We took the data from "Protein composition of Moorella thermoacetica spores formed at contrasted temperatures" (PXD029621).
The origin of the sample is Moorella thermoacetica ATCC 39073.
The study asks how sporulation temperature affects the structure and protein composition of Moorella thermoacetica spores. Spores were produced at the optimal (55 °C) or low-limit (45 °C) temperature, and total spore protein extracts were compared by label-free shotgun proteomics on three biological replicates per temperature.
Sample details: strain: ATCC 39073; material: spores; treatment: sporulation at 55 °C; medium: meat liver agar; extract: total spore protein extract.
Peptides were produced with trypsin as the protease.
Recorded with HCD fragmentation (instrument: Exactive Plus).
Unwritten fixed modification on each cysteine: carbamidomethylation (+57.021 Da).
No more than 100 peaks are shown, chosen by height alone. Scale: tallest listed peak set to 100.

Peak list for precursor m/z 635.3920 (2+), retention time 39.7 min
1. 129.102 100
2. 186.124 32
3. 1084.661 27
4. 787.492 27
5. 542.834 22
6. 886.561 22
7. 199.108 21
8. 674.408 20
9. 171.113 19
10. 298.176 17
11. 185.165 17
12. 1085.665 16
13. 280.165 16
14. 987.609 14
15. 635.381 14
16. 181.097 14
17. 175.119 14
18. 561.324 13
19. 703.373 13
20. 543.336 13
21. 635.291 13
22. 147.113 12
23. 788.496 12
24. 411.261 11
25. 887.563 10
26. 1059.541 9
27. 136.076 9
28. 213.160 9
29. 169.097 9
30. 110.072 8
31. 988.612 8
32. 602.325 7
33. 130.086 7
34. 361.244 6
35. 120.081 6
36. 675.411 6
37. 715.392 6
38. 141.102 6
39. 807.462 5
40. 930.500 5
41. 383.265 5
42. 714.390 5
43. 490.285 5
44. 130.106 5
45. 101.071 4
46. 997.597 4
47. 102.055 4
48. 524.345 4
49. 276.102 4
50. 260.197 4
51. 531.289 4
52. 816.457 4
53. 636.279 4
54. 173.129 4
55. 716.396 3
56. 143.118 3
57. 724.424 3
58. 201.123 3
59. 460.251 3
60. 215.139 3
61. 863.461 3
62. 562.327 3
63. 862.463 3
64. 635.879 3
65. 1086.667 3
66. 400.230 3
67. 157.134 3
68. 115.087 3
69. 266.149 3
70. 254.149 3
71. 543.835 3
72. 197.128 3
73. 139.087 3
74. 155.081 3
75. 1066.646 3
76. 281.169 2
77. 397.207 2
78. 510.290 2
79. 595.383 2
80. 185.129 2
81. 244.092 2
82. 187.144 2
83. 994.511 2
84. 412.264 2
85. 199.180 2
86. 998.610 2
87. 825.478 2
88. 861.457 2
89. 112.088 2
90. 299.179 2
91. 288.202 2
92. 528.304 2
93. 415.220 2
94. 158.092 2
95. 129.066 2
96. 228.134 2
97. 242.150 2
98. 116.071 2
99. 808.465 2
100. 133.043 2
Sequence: GKPTVIIAETIK, near certain, 99%
Precursor mass error: -0.7 ppm; Matched intensity: 59%; Cleavages seen: 10 of 11; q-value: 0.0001; Precursor neutral mass: 1268.769 Da; Stretches of unproven order: G1-K2
Peak assignments:
- 102.055: E immonium
- 129.102: y1-H2O
- 130.086: y1-NH3
- 130.106: y1-H2O 13C
- 147.113: y1
- 169.097: b2-NH3
- 186.124: b2
- 260.197: y2
- 266.149: b3-NH3
- 280.165: internal-PTV-H2O
- 281.169: internal-PTV-H2O 13C
- 298.176: internal-PTV
- 299.179: internal-PTV 13C
- 361.244: y3
- 411.261: internal-PTVI
- 412.264: internal-PTVI 13C
- 415.220: internal-IAET
- 490.285: y4
- 524.345: internal-PTVII
- 542.834: y10^2+
- 543.336: y10^2+ 13C
- 543.835: y10^2+ 13C2
- 561.324: y5
- 562.327: y5 13C
- 595.383: internal-PTVIIA
- 674.408: y6
- 675.411: y6 13C
- 787.492: y7
- 788.496: y7 13C
- 886.561: y8
- 887.563: y8 13C
- 987.609: y9
- 988.612: y9 13C
- 1066.646: y10-H2O
- 1084.661: y10
- 1085.665: y10 13C
- 1086.667: y10 13C2
Probable co-eluting peptide: LVENLTAAGVER (2+, m/z 636.35): y1 175.119, b2 213.160, y4 460.251, y5 531.289, y6 602.325, y7 703.373, y8 816.457, y9 930.500, y10 1059.541